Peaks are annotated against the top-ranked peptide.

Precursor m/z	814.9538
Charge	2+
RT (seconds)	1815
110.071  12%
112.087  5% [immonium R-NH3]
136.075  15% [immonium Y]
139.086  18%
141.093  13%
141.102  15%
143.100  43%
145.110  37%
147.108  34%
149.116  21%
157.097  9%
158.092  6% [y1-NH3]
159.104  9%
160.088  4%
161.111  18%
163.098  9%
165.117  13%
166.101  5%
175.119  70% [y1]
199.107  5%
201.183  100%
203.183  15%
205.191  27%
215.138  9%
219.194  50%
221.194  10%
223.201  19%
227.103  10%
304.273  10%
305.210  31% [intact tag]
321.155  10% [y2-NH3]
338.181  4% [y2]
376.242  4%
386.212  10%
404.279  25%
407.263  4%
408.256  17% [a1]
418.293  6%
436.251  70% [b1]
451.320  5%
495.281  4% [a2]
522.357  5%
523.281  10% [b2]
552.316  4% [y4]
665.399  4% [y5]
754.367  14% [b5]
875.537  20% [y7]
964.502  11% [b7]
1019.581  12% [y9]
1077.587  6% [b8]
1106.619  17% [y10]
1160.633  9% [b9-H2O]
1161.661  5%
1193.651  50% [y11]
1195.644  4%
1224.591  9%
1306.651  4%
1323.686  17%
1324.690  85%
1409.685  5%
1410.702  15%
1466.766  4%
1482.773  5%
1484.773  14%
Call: [+304.2054]-MSSGSPLLTLYR - 0.99
Modified residues: an iTRAQ 8-plex tag on the N-terminus | Formula: C65[13C]7H121N18[15N]O21S | Protein: Protein Z, vitamin K-dependent plasma glycoprotein a (A0A3Q1GUW6) | Location: 368-379 | Species: Acanthochromis polyacanthus

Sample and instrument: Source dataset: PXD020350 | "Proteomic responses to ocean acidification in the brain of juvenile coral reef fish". Taxon: Acanthochromis polyacanthus. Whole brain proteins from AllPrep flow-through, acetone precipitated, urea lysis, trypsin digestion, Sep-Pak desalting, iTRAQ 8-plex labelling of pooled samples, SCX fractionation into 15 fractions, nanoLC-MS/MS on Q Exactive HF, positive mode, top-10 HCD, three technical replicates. Enzyme used for proteolysis: trypsin. The mass spectrometer used for acquisition was Q Exactive HF.